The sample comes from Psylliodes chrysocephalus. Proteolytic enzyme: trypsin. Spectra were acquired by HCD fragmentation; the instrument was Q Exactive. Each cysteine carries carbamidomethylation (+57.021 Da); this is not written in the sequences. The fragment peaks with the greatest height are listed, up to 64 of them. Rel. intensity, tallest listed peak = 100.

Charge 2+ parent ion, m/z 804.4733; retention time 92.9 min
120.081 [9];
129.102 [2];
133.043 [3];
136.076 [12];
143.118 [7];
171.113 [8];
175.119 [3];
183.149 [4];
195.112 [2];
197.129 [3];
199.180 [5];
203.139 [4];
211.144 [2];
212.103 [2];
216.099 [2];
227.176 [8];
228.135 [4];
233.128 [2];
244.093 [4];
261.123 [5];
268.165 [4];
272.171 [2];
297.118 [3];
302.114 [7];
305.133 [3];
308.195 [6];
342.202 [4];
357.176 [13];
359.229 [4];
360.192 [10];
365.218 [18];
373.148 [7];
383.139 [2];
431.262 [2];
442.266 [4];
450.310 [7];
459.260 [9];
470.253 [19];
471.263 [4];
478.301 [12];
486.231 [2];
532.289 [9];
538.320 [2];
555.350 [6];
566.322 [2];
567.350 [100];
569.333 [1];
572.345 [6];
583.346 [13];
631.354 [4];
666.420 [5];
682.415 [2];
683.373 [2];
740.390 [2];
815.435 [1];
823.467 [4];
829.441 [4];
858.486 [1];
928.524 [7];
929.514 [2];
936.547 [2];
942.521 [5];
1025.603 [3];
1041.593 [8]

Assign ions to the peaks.
y2 +LA 203.139
y6 567.350
y7 +V 666.420
y10 +PYV 1025.603
b2 +IL 227.176
b3 +D 342.202
b5 +QI 583.346
b8 +PYV 942.521
b9 +V 1041.593
b5-NH3 566.322
a2 199.180
a5 555.350
int LG-CO 143.118
int LG 171.113
int IP-CO 183.149
int PP 195.112
int VP 197.129
int IP 211.144
int DQ-CO 216.099
int PY-CO 233.128
int DQ 244.093
int PY 261.123
int PLG 268.165
int PPL 308.195
int LDQ 357.176
int PYV 360.192
int PPLG 365.218
int PYVV 459.260
int PPLGL 478.301
Imm-Y 136.076

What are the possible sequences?
ILDQIPYVVPPLGLA
Probability correct: 99%

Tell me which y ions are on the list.
y2, y6, y7 and y10.

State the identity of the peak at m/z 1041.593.
The ion b9 accounts for m/z 1041.593: the first 9 residues (ILDQIPYVV), charge 1+.

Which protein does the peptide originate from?
Cytochrome b-c1 complex subunit 8 (PSYICH_LOCUS4723, A0A9P0G8J7), residues 42 to 56.